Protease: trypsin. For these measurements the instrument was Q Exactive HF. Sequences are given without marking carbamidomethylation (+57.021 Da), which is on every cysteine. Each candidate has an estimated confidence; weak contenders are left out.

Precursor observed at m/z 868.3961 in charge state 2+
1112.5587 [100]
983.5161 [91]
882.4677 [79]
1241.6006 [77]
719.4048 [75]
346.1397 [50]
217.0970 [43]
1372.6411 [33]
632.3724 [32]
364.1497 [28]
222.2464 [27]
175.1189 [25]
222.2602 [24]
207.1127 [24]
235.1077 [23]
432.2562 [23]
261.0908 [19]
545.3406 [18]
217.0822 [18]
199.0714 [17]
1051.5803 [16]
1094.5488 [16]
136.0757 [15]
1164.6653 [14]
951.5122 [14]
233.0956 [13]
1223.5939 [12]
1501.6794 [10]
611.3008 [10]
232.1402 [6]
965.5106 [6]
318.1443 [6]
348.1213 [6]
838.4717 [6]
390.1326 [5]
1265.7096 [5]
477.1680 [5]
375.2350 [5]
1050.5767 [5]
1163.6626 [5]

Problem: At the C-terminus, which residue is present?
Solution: That is arginine (R).

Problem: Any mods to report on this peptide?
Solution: No modifications to list.

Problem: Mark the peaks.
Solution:
| m/z | ion |
|---|---|
| 175.1189 | y1 |
| 375.2350 | y3 |
| 432.2562 | y4 |
| 545.3406 | y5 |
| 632.3724 | y6 |
| 719.4048 | y7 |
| 882.4677 | y8 |
| 983.5161 | y9 |
| 1112.5587 | y10 |
| 1241.6006 | y11 |
| 1372.6411 | y12 |
| 1501.6794 | y13 |
| 235.1077 | b2 |
| 364.1497 | b3 |
| 965.5106 | y9-H2O |
| 1094.5488 | y10-H2O |
| 1223.5939 | y11-H2O |
| 217.0970 | b2-H2O |
| 346.1397 | b3-H2O |
| 207.1127 | a2 |
| 199.0714 | int SE-H2O |
| 217.0822 | int SE |
| 233.0956 | int EM-CO |
| 261.0908 | int EM |
| 348.1213 | int SEM |
| 390.1326 | int EME |
| 477.1680 | int SEME |
| 136.0757 | immonium Y |

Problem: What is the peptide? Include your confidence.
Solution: FSEMEETYSSLGSLR
Est. probability: 0.99
Other possibilities: none in contention

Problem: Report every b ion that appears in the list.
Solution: b2 and b3.

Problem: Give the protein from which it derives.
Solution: peptidylprolyl isomerase (KK1_014923, A0A151SXG8), residues 187 to 201.

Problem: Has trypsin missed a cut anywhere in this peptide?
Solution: It has none.

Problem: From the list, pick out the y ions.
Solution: y1, y3, y4, y5, y6, y7, y8, y9, y10, y11, y12 and y13.